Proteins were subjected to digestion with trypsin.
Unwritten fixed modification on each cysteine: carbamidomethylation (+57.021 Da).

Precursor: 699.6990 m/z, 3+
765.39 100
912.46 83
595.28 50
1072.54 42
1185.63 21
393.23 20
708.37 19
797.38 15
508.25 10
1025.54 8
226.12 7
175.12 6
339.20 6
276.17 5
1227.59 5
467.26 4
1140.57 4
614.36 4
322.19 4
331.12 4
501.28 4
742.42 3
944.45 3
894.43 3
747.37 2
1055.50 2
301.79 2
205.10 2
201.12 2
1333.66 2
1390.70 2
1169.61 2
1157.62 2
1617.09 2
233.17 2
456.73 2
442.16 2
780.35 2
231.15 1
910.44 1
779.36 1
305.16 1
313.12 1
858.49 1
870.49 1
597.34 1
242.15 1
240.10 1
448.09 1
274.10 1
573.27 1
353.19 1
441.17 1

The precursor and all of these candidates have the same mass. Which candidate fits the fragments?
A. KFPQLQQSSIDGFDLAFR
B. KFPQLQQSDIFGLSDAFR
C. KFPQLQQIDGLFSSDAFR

Option B.

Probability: 0.99
Ion assignments: 175.12 -> y1, 201.12 -> LS internal, 205.10 -> FG internal, 226.12 -> PQ internal, 242.15 -> QL internal, 274.10 -> SDA internal, 276.17 -> b2, 305.16 -> y2-NH3, 313.12 -> QSD-H2O internal, 322.19 -> y2, 331.12 -> QSD internal, 339.20 -> PQL internal, 393.23 -> y3, 456.73 -> y8++, 467.26 -> PQLQ internal, 501.28 -> b4, 508.25 -> y4, 595.28 -> y5, 597.34 -> b5-NH3, 614.36 -> b5, 708.37 -> y6, 742.42 -> b6, 765.39 -> y7, 870.49 -> b7, 912.46 -> y8, 1025.54 -> y9, 1072.54 -> b9, 1140.57 -> y10, 1185.63 -> b10, 1227.59 -> y11